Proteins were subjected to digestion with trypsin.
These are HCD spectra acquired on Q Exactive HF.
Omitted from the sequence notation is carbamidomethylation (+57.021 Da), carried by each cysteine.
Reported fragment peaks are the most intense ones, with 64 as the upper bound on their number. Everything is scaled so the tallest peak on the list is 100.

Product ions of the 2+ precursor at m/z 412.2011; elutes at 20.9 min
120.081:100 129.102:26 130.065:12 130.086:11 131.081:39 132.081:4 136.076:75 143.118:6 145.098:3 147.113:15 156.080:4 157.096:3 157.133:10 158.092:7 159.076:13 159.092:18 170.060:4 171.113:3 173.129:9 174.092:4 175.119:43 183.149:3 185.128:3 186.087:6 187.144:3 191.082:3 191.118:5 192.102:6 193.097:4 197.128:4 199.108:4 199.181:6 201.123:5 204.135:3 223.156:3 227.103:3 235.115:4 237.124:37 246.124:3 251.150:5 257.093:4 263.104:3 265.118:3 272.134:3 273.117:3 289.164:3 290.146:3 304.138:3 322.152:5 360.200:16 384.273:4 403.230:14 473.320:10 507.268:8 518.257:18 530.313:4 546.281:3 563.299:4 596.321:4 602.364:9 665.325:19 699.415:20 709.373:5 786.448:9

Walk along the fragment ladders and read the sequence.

Precursor: m/z 412.2011; charge: 2+; neutral mass: 822.388 Da.

Reading the y ions from the C-terminus, with water plus a proton (19.018) as the start:
y1 175.119: +156.101 = R
y2 290.146: +115.027 = D
y3 403.230: +113.084 = L/I
y4 518.257: +115.027 = D
y5 665.325: +147.068 = F
How far from the last y ion to MH+? 158.07 = maybe A + S, or G + T; order not shown

Putting the steps together: {158.07}FDLDR. This is not a full sequence. Leu and Ile weigh the same, so both are written L.

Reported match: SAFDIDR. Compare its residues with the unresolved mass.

158.07 = SA (calculated 158.069)
Its calculated mass is 822.387 Da, and the precursor gives 822.388.

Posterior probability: 98%
Matched peaks:
120.081 imm F
131.081 a2
158.092 y1-17
159.076 b2
175.119 y1
272.134 y2-18
273.117 y2-17
290.146 y2
403.230 y3
518.257 y4
665.325 y5
Probably mixed in: TYWSPEAVKR, charge 3, m/z 412.88; its peaks: b2 265.118, y4 473.320, y5 602.364, y6 699.415, y7 786.448